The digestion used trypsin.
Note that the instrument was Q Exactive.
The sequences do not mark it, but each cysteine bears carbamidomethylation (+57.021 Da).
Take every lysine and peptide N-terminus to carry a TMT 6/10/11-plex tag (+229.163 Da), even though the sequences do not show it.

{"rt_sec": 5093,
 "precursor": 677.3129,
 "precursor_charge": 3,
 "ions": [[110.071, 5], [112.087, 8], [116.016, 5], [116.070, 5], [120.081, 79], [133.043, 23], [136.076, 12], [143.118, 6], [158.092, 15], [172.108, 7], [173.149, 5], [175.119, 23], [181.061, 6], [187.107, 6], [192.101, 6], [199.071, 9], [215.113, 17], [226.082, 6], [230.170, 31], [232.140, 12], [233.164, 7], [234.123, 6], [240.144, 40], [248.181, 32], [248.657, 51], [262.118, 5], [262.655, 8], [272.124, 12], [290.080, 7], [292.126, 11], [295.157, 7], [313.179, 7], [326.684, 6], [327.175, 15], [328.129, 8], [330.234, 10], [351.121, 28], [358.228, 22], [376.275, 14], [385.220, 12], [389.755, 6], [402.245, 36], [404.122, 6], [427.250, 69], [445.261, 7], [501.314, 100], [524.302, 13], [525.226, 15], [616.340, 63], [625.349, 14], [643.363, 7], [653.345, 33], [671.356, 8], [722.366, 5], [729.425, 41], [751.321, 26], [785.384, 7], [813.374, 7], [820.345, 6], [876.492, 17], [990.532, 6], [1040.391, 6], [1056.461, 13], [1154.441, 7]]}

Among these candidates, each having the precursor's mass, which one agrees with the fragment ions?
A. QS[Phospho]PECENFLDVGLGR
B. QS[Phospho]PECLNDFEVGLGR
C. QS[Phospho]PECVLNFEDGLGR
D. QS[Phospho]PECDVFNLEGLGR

A. Series b and y, matched ions: 13 for A, 7 for B, 6 for C and 6 for D.

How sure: very high, 99%
Peak assignments: imm(R-17) (112.09); imm(F) (120.08); imm(C(cam)) (133.04); y1-17 (158.09); y1 (175.12); y2-17 (215.11); whole tag (230.17); y2 (232.14); int NF-28 (234.12); int NF (262.12); int DVG (272.12); int EC (290.08); a1 (330.23); b1 (358.23); y4-17 (385.22); y4 (402.25); int CEN (404.12); b2-98 (427.25); y5 (501.31); b3-98 (524.30); b2 (525.23); y6 (616.34); b4-98 (653.35); y7 (729.43); b4 (751.32); b5-98 (813.37); y8 (876.49); y9 (990.53); b6 (1040.39); b7-98 (1056.46); b7 (1154.44)